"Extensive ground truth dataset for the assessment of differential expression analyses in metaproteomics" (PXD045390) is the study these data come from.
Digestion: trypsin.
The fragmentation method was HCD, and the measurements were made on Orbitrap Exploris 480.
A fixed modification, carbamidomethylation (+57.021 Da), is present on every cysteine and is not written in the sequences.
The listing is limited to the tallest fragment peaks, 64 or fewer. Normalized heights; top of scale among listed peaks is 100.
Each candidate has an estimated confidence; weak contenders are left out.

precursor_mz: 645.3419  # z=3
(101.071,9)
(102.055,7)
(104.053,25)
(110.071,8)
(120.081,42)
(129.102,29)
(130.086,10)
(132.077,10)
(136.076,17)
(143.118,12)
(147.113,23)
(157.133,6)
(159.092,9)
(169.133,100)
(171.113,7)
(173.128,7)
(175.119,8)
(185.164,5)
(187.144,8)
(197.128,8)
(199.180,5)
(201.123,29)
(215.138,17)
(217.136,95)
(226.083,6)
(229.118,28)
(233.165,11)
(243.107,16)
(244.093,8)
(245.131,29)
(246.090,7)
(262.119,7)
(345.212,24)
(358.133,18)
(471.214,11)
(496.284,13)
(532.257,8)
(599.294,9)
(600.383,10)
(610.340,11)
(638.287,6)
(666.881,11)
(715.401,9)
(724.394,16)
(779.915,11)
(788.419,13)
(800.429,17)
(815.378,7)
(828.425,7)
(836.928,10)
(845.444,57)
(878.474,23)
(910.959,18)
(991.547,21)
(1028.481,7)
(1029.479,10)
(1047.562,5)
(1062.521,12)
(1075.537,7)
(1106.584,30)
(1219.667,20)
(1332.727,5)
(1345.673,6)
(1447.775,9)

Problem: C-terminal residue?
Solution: That is lysine (K).

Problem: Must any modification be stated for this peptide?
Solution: No, nothing to report.

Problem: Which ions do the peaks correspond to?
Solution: 147.113 [y1 +K], 345.212 [y3 +PT], 600.383 [y5 +RV], 715.401 [y6 +D], 878.474 [y7 +Y], 991.547 [y8 +L], 496.284 [y8++], 1106.584 [y9 +D], 1219.667 [y10 +I], 610.340 [y10++], 1332.727 [y11 +I], 666.881 [y11++], 1447.775 [y12 +D], 724.394 [y12++], 788.419 [y13++ +Q], 845.444 [y14++ +N], 910.959 [y15++ +M], 245.131 [b2 +LM], 828.425 [b7], 129.102 [y1-H2O], 130.086 [y1-NH3], 779.915 [y13-NH3++], 836.928 [y14-NH3++], 217.136 [a2], 800.429 [a7], 169.133 [internal VP-CO], 197.128 [internal VP], 201.123 [internal DI-CO], 229.118 [internal DI], 243.107 [internal NQ], 244.093 [internal QD], 246.090 [internal MN], 358.133 [internal NQD], 101.071 [Q immonium], 104.053 [M immonium], 136.076 [Y immonium]

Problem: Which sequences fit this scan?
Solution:
1) LMNQDIIDLYDRVPTK | 99%

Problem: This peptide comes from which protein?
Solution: L,D-TPase catalytic domain-containing protein (RL1297, Q1MJR7, Rhizobium johnstonii), residues 222 to 237; the same sequence is also encoded elsewhere (other genes: 5).

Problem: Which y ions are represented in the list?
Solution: y1, y3, y5, y6, y7, y8, y9, y10, y11, y12, y13, y14 and y15.

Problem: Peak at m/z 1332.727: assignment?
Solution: The peak at m/z 1332.727 is the ion y11, which here means the last 11 residues (IIDLYDRVPTK), charge 1+.

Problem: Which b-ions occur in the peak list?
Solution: b2 and b7.